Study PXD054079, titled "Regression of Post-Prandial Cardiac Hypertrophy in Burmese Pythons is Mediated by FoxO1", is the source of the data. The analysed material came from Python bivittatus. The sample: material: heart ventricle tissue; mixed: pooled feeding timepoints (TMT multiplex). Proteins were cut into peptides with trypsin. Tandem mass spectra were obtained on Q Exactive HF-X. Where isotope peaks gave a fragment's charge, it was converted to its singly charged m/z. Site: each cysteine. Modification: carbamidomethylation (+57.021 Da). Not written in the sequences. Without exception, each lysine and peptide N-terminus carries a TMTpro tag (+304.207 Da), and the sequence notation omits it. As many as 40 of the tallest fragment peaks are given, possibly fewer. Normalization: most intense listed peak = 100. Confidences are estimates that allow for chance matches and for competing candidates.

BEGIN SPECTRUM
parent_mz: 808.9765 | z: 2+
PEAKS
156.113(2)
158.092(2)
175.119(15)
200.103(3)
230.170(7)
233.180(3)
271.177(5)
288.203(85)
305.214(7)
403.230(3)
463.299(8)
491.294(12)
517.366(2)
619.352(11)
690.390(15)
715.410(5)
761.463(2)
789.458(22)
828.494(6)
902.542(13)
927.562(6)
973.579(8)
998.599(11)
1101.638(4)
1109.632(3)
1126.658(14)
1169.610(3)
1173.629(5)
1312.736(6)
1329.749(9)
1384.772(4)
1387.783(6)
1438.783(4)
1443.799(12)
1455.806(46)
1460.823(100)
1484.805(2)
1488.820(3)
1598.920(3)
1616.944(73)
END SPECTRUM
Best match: WQAVLAQIDLR (99%)
Modified residues: only the fixed ones
Chemical formula: C68[13C]7H122N18[15N]2O19
Precursor error: +0.9 ppm
Bond coverage: 10 of 10
Organism: Python bivittatus
Neutral mass: 1615.938 Da
Fragment ions: {"y1": 175.119, "y2": 288.203, "y3": 403.230, "y6": 715.410, "y7": 828.494, "y8": 927.562, "y9": 998.599, "y10": 1126.658, "b1": 491.294, "b2": 619.352, "b3": 690.390, "b4": 789.458, "b5": 902.542, "b6": 973.579, "b7": 1101.638, "b9": 1329.749, "y1-17": 158.092, "y2-17": 271.177, "y10-17": 1109.632, "a1": 463.299, "a4": 761.463, "precursor": 1616.944, "int QA": 200.103, "intact tag": 305.214}